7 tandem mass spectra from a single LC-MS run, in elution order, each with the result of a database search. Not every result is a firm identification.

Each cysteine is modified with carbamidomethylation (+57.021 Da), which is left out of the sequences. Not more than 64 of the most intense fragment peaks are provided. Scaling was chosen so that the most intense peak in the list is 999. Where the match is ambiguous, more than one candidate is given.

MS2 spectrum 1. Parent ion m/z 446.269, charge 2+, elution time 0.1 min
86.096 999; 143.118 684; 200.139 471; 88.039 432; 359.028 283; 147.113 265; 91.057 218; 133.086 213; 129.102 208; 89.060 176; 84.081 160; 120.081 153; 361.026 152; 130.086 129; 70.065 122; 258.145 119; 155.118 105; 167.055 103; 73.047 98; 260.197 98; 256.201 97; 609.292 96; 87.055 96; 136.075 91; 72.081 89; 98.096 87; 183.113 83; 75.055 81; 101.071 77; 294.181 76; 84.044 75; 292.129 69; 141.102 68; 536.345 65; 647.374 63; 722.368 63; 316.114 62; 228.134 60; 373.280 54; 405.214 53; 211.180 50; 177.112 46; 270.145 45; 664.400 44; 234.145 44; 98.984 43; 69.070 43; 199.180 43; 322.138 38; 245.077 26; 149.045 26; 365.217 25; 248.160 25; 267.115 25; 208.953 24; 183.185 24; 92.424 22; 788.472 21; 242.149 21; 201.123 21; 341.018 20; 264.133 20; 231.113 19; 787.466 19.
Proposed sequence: NIQYILK [0.80]
Measured neutral mass: 890.523 Da
Peak assignments: y1 = 147.113, y2 = 260.197, y3 = 373.280, y4 = 536.345, y5 = 664.400, b2 = 228.134, y1-H2O = 129.102, y1-NH3 = 130.086, y5-NH3 = 647.374, a1 = 87.055, a2 = 200.139, internal IQY = 405.214, immonium Q-NH3 = 84.044, immonium K-NH3 = 84.081, immonium L/I = 86.096, immonium Q = 101.071, immonium Y = 136.075

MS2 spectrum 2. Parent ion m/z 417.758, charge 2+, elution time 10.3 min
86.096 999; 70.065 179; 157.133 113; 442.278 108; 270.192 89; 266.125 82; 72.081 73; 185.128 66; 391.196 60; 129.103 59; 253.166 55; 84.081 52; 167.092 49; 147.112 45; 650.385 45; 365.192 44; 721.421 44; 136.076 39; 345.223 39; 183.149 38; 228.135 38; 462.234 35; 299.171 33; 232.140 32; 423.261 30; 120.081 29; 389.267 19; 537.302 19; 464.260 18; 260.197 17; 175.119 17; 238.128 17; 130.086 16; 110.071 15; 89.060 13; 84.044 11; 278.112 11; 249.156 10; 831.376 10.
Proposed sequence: LAINYLK [0.65] / IALNYLK [0.35]
I/L variants: identical fragment masses.
Measured neutral mass: 833.501 Da
Peak assignments (best match): y1 = 147.112, y2 = 260.197, y3 = 423.261, y4 = 537.302, y5 = 650.385, y6 = 721.421, b2 = 185.128, y1-H2O = 129.103, y1-NH3 = 130.086, a2 = 157.133, internal IN = 228.135, internal NY = 278.112, internal AIN = 299.171, internal INY = 391.196, internal AINY = 462.234, immonium K-NH3 = 84.081, immonium L/I = 86.096, immonium Y = 136.076

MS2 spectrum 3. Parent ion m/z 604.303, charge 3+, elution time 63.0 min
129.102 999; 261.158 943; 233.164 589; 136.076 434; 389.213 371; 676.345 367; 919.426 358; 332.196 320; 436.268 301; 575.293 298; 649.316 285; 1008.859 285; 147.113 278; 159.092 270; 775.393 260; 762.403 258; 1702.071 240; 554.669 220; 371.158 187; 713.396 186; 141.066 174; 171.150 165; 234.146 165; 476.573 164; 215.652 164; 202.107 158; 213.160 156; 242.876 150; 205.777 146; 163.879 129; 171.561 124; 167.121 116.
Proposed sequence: KSELTFSVNETWGANK [0.90]
Theoretical neutral mass: 1809.8897 Da; Cleavages seen: 7 of 15; Measured neutral mass: 1809.887 Da
Peak assignments: y1 = 147.113, y2 = 261.158, y3 = 332.196, y4 = 389.213, y5 = 575.293, y6 = 676.345, y8 = 919.426, y1-H2O = 129.102, b7-H2O = 775.393, immonium W = 159.092

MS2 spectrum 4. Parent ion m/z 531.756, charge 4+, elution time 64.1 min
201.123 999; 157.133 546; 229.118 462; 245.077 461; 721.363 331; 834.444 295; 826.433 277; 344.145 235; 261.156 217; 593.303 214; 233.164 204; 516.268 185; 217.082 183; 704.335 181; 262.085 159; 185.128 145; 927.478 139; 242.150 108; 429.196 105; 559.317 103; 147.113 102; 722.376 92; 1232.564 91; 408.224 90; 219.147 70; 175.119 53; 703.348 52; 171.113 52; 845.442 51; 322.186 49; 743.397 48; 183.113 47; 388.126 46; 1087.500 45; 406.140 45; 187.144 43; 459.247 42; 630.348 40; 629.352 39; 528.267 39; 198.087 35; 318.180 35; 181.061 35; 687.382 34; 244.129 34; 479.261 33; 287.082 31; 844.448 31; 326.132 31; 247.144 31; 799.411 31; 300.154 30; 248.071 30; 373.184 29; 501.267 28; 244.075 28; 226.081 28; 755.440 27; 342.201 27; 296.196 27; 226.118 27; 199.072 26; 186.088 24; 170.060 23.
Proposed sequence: unknown
Measured neutral mass: 2122.995 Da
Several fragments fit a peptide of similar m/z: DLLQNAFNK/2 at m/z 531.78, with y1 = 147.113, b2 = 229.118, y2 = 261.156, b3 = 342.201, y3 = 408.224, y4 = 479.261, y5 = 593.303, y6 = 721.363, y7 = 834.444

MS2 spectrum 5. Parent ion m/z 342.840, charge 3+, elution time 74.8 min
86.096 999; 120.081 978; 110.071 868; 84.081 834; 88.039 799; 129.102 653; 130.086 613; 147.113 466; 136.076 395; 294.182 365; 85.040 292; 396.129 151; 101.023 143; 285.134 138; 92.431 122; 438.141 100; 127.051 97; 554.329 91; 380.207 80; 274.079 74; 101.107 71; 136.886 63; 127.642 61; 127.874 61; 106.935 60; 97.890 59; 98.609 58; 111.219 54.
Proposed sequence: no confident match
Measured neutral mass: 1025.498 Da

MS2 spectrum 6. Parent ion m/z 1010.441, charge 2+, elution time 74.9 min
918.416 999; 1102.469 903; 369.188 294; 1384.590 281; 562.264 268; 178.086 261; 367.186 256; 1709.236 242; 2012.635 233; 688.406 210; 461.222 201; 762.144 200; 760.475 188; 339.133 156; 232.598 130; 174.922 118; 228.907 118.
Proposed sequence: unidentified
Measured neutral mass: 2018.867 Da

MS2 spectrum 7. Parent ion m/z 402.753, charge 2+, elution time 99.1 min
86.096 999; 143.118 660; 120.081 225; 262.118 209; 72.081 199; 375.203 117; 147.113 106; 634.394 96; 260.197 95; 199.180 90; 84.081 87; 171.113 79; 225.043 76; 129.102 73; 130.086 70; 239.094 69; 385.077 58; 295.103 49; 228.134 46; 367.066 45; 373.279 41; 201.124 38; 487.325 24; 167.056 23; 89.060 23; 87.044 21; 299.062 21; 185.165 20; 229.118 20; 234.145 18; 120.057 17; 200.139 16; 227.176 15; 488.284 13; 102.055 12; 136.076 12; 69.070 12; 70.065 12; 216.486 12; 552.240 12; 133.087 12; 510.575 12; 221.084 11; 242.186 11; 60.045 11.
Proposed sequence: GLFNIIK [0.80]
Measured neutral mass: 803.491 Da
Peak assignments: y1 = 147.113, y2 = 260.197, y3 = 373.279, y4 = 487.325, y5 = 634.394, b2 = 171.113, y1-H2O = 129.102, y1-NH3 = 130.086, y2-H2O = 242.186, a2 = 143.118, internal II-CO = 199.180, internal NI-CO = 200.139, internal II = 227.176, internal NI = 228.134, internal FN = 262.118, internal LFN = 375.203, internal LFNI = 488.284, immonium K-NH3 = 84.081, immonium L/I = 86.096, immonium F = 120.081

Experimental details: Digestion was done with trypsin.